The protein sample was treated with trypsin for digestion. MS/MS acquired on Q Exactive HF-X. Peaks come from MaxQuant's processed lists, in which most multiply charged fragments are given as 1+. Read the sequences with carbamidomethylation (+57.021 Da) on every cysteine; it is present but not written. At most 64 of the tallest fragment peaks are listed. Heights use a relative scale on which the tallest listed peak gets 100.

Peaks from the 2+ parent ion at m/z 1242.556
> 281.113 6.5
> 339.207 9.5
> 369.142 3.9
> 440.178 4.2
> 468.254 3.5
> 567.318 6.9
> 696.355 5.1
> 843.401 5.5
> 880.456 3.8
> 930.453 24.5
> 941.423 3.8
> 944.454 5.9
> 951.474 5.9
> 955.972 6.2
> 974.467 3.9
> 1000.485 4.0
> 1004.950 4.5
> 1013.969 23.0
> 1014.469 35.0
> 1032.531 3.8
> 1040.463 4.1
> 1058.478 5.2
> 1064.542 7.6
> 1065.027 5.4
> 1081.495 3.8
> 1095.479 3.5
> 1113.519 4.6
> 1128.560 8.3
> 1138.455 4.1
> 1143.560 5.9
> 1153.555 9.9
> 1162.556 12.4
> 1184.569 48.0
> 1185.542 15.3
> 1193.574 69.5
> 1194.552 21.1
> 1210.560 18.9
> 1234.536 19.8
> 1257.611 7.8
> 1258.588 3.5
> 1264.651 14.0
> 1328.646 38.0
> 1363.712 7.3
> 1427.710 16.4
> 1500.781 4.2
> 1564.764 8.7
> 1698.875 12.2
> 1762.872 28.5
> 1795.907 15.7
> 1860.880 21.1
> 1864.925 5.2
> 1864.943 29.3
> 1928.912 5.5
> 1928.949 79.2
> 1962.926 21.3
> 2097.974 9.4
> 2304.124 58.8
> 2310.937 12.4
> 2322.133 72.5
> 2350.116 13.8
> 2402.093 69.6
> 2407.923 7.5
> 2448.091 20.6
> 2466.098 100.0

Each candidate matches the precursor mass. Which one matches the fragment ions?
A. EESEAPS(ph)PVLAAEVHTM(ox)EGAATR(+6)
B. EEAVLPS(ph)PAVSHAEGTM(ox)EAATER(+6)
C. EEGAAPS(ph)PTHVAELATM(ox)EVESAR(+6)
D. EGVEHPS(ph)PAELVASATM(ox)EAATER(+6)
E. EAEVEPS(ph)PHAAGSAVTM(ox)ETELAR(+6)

Result: C, EEGAAPS(ph)PTHVAELATM(ox)EVESAR(+6). In terms of matched b and y ions, the counts are 1 for A, 1 for B, 15 for C, 1 for D and 0 for E.

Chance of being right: 95%
Peak annotations:
339.21	y3
369.14	b4-H2O
440.18	b5-H2O
468.25	y4
567.32	y5
696.36	y6
843.40	y7
944.45	y8
1000.49	y19-H3PO4++
1004.95	y18-H2O++
1013.97	y18++
1014.47	y18++ iso1
1040.46	y19-H2O++
1058.48	b11-H3PO4
1064.54	y21-H3PO4++
1113.52	y21++
1128.56	y10
1138.46	b11-H2O
1193.57	prec-H3PO4++
1210.56	prec-CH4SO++
1257.61	y11
1258.59	b13-H3PO4
1264.65	y12-CH4SO
1328.65	y12
1363.71	y13-CH4SO
1427.71	y13
1500.78	y14-CH4SO
1564.76	y14
1698.88	y16-CH4SO
1762.87	y16
1928.95	y18-H3PO4
1962.93	y18-CH4SO
2097.97	y19